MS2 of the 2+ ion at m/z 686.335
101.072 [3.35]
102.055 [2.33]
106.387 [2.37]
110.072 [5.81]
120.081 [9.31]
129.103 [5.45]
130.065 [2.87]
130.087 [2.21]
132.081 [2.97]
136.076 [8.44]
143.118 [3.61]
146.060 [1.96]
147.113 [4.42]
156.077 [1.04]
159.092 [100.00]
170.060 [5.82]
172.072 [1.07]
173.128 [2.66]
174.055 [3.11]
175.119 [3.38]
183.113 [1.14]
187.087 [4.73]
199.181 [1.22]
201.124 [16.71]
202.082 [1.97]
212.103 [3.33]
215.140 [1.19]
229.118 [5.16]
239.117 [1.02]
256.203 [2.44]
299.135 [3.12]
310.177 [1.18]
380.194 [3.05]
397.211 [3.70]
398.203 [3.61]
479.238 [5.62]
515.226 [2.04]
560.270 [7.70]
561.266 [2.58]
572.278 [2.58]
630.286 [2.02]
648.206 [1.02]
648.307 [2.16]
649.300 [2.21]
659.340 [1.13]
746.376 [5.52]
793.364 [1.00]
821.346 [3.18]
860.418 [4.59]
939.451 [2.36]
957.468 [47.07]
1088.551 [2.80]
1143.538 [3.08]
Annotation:
129.10: y1-H2O
130.09: y1-NH3
136.08: imm Y
147.11: y1
159.09: imm W
201.12: a2
202.08: internal NS
212.10: internal PN
229.12: b2
299.14: internal PNS
310.18: y2
397.21: y3
398.20: internal PNSV
479.24: y8(2+)
560.27: y4
561.27: internal PNSVY
572.28: y9(2+)
659.34: y5
746.38: y6
860.42: y7
939.45: y8-H2O
957.47: y8
1143.54: y9
First choice: DLWPNSVYSYK (almost certain, 99%)
Explained intensity: 74%
Backbone bonds with an ion: 9 of 10
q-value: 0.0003
Observed mass: 1370.655 Da

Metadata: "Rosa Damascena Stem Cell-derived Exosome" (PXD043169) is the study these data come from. In terms of species, the sample is from Rosa x damascena. The sample: material: stem cell-derived exosome; extract: SDS-PAGE in-gel tryptic digest. Peptides were produced with trypsin as the protease. Data were collected on Q Exactive.